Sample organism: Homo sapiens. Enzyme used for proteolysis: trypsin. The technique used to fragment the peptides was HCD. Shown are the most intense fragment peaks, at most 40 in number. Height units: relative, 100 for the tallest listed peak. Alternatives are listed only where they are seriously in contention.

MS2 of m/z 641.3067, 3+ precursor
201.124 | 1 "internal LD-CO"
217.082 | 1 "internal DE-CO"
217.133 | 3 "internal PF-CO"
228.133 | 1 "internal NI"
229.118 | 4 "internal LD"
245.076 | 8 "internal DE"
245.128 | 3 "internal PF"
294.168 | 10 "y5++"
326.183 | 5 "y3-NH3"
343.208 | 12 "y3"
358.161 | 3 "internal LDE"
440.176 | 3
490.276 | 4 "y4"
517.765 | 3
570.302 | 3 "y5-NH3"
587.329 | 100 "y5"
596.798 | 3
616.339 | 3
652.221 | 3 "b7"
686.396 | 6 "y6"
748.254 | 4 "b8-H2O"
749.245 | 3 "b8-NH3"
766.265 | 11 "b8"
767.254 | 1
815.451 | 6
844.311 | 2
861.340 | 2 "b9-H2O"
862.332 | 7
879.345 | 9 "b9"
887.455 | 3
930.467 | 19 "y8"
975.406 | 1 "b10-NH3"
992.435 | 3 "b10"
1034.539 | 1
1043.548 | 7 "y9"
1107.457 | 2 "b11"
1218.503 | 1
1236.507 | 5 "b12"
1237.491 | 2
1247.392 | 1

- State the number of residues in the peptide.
  Length: 18 residues.

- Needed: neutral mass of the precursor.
  Computed: 1920.898 Da. Method: (m/z − 1.00728) × 3.

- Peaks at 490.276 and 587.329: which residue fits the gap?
  The distance between the peaks is 97.053, which fits the residue mass of proline (P), 97.053.

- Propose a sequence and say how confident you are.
  GSM[+15.9949]SDSANILDEVPFPAR - secure, 99%

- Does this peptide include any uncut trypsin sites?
  None present.

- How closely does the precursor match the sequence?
  The deviation from the calculated m/z of 641.3035 is +5.0 ppm.